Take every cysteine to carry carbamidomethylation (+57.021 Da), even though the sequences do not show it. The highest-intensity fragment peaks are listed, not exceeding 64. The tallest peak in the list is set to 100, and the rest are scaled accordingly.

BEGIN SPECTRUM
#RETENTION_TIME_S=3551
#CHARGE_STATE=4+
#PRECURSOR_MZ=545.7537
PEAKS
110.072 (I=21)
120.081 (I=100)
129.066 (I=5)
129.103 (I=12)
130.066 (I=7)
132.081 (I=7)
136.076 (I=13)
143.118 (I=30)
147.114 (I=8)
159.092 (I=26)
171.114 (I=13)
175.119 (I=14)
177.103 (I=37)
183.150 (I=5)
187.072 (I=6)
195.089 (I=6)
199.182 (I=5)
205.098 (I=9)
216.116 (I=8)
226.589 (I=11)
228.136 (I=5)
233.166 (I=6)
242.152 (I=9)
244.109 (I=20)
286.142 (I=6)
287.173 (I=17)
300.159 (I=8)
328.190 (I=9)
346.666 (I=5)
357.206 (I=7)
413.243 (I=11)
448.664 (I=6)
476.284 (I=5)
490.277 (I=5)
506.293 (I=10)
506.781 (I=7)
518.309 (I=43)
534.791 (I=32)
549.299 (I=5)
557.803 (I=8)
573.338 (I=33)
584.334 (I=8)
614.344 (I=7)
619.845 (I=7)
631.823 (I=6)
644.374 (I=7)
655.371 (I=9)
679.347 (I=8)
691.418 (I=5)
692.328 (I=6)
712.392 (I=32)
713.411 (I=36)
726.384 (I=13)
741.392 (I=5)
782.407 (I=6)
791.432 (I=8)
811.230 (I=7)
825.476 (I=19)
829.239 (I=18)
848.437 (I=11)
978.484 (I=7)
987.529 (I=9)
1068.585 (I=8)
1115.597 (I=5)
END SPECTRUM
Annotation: 175.119 -> y1; 518.309 -> y4; 655.371 -> y5; 328.190 -> y5(2+); 712.392 -> y6; 825.476 -> y7; 413.243 -> y7(2+); 1068.585 -> y9; 534.791 -> y9(2+); 584.334 -> y10(2+); 619.845 -> y11(2+); 129.066 -> b2; 829.239 -> b9; 782.407 -> y15-17(2+); 811.230 -> b9-18; 143.118 -> int. GI-28; 171.114 -> int. GI; 195.089 -> int. GH; 216.116 -> int. GW-28; 228.136 -> int. AVG; 242.152 -> int. GIA; 244.109 -> int. GW; 286.142 -> int. DGI; 110.072 -> immonium H; 120.081 -> immonium F; 159.092 -> immonium W
First choice: AGSMDNGDGIAVGWLGHPVFR plus an aluminium ion in place of three protons (+23.958 Da), site not determined (0.90)

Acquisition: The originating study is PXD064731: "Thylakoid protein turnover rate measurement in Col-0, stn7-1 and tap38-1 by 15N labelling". The sample under study is from Arabidopsis thaliana. Enzymatic digestion was performed using trypsin. Instrument used: Orbitrap Exploris 240. Fragmentation used: HCD.